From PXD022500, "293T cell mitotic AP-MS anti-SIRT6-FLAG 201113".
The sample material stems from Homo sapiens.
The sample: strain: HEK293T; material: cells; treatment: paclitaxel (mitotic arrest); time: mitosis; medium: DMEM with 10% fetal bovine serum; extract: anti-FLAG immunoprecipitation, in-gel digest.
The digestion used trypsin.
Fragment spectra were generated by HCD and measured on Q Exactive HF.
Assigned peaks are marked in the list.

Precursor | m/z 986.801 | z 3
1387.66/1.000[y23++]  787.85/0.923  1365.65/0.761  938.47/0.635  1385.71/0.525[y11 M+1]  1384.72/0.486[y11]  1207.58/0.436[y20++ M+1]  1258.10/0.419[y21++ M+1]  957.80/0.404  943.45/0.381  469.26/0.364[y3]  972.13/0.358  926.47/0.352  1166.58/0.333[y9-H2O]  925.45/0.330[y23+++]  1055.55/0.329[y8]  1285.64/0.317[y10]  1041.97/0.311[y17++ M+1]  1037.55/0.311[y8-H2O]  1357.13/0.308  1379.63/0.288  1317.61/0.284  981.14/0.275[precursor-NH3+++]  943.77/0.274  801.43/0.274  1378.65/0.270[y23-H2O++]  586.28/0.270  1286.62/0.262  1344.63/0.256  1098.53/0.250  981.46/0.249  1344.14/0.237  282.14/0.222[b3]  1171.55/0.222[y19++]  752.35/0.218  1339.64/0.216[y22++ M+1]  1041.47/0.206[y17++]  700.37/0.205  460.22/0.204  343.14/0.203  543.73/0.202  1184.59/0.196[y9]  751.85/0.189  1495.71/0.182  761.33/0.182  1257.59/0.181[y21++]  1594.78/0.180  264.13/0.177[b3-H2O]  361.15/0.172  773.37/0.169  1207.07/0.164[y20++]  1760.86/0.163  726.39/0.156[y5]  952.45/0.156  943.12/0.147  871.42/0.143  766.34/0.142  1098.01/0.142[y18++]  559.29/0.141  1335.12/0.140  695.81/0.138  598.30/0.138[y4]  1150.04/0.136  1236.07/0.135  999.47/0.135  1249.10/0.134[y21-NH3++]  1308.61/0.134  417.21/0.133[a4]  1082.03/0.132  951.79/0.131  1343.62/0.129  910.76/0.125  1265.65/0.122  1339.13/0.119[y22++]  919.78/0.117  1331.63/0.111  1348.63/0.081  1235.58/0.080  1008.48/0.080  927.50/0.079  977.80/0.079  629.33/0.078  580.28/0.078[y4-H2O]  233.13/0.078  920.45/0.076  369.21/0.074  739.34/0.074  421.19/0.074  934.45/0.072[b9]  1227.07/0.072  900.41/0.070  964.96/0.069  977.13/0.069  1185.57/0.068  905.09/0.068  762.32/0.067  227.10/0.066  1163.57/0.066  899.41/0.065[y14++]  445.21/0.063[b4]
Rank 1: SPPYTAFLGNLPYDVTEESIKEFFR plus a calcium ion in place of two protons (+37.947 Da), site not determined (0.90)
Protein's organism: Homo sapiens